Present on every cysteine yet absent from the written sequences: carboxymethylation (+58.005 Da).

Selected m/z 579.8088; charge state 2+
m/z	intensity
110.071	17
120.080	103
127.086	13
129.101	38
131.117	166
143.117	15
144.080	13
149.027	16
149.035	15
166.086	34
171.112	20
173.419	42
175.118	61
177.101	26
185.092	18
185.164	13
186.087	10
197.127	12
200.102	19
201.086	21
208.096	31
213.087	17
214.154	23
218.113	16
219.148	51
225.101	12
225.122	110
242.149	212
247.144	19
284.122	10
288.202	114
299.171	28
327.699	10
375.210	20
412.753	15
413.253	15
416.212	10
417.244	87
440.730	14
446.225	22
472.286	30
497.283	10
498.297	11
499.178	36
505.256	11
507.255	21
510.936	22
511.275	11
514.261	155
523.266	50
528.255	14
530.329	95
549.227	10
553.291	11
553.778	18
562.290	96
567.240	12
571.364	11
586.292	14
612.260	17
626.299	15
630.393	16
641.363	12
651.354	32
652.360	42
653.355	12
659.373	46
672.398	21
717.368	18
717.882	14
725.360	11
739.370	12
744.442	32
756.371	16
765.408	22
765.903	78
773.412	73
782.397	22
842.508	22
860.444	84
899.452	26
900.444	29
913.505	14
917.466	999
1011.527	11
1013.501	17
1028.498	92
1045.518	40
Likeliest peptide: LQGSNEIEIR, 99%
Molecular formula: C48H83N15O18
Calculated mass: 1157.6041 Da
Precursor error: -0.9 ppm
Share of listed intensity explained: 59%
Bonds covered: 9 of 9
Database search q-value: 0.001
Neutral mass: 1157.603 Da
Residues whose order the peaks leave open: none
Matched peaks:
m/z 175.12: y1
m/z 186.09: int. QG
m/z 214.15: a2
m/z 225.12: b2-NH3
m/z 242.15: b2
m/z 288.20: y2
m/z 299.17: b3
m/z 417.24: y3
m/z 514.26: y9-H2O^2+
m/z 523.27: y9^2+
m/z 530.33: y4
m/z 612.26: b6-NH3
m/z 641.36: y5-H2O
m/z 659.37: y5
m/z 773.41: y6
m/z 860.44: y7
m/z 899.45: y8-H2O
m/z 900.44: y8-NH3
m/z 917.47: y8
m/z 1028.50: y9-NH3
m/z 1045.52: y9

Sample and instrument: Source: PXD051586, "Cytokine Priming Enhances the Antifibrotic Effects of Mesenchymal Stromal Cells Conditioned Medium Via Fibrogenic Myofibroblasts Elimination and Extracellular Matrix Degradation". Sample organism: Homo sapiens. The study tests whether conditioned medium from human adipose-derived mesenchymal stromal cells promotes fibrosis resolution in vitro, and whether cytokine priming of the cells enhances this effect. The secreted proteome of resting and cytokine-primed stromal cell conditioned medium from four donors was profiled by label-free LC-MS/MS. Experimental condition: strain: adipose-derived mesenchymal stromal cells; material: conditioned medium; treatment: none (resting); extract: proteins retained on 3 kDa filter. Protease for the digest: trypsin. Acquisition was done on Orbitrap Fusion.